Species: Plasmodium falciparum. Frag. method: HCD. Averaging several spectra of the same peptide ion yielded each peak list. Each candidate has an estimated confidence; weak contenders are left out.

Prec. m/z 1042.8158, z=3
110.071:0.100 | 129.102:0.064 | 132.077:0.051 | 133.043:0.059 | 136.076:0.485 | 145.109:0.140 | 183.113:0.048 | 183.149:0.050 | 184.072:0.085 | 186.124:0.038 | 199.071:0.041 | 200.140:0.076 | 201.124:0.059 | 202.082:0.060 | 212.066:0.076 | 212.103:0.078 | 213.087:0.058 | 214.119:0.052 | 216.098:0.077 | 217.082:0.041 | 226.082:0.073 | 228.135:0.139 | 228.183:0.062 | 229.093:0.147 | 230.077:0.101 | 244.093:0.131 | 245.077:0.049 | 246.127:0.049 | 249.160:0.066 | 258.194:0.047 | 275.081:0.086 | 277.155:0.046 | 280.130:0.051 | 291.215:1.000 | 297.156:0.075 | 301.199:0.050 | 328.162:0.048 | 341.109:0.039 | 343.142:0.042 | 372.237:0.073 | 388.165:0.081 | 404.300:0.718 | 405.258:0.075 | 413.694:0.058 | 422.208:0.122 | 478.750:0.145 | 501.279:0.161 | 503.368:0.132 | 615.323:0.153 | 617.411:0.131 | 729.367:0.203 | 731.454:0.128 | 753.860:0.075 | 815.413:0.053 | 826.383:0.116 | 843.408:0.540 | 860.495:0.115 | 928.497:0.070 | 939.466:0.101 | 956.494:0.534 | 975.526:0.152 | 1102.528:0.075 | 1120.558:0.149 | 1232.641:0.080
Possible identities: {"[+144.1021]-LNENNNLYLNC[+57.0215]LS[+79.9663]DSYDENNVIK[+144.1021]": 0.45, "[+144.1021]-LNENNNLYLNC[+57.0215]LSDS[+79.9663]YDENNVIK[+144.1021]": 0.40, "[+144.1021]-LNENNNLYLNC[+57.0215]LSDSY[+79.9663]DENNVIK[+144.1021]": 0.10}
Positional isomers that this scan does not fully resolve.
Interpreted peaks, taking the likeliest candidate: y1 +K[+144.1021] (291.215), y2 +I (404.300), y3 +V (503.368), y4 +N (617.411), y5 +N (731.454), y6 +E (860.495), y7 +D (975.526), b1 +[+144.1021]-L (258.194), b2 +N (372.237), b3 +E (501.279), b4 +N (615.323), b5 +N (729.367), b6 +N (843.408), b7 +L (956.494), b9 +YL (1232.641), b6-NH3 (826.383), b7-NH3 (939.466), b8-NH3 (1102.528), a6 (815.413), a7 (928.497), int. NV-CO (186.124), int. NL-CO (200.140), int. NV (214.119), int. NE-CO (216.098), int. DE-CO (217.082), int. NE-H2O (226.082), int. NL (228.135), int. NN (229.093), int. NE (244.093), int. DE (245.077), int. LY-CO (249.160), int. NC[+57.0215] (275.081), int. LY (277.155), int. NNV (328.162), int. NNN (343.142), int. LNC[+57.0215] (388.165), imm(C(cam)) (133.043), imm(Y) (136.076), whole tag (145.109)